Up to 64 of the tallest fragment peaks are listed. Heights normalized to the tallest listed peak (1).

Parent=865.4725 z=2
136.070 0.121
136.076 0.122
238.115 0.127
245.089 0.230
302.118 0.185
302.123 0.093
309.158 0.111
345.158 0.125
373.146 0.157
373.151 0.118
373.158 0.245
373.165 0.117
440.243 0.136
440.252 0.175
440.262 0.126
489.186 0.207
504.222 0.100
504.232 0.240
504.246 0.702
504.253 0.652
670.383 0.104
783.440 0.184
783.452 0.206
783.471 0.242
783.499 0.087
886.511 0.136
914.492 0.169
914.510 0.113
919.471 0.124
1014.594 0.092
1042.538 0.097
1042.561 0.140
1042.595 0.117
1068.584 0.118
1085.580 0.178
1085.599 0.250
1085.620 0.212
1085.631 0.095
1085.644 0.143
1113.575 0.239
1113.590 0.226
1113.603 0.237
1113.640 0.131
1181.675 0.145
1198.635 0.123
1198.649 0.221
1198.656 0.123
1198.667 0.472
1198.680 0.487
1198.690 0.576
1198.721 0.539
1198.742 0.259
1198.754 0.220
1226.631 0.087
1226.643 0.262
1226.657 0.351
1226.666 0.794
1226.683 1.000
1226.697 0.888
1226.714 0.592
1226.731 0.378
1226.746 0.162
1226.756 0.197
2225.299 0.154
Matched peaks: 504.246 is y5, 670.383 is b6, 783.452 is b7, 914.492 is b8, 1042.561 is b9, 1113.590 is b10, 1226.683 is b11, 440.252 is y5-CH4SO, 886.511 is a8, 1085.599 is a10, 1198.680 is a11
Possible sequences:
* RMATPLLMQALPM[Oxidation]GAL 90%
Elemental formula: C75H132N20O20S3; Monoisotopic mass: 1728.9089 Da; Precursor mass error: +12.5 ppm; Share of listed intensity explained: 23%; Cleavages seen: 6 of 15; From protein: HLA class II histocompatibility antigen gamma chain (CD74, P04233); Protein positions: 108-123; Protein's organism: Homo sapiens

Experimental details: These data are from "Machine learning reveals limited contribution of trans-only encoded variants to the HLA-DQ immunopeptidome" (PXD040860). Sample from Homo sapiens. Data were acquired on peptides that had not been treated with a protease. Instrument of acquisition: TripleTOF 5600.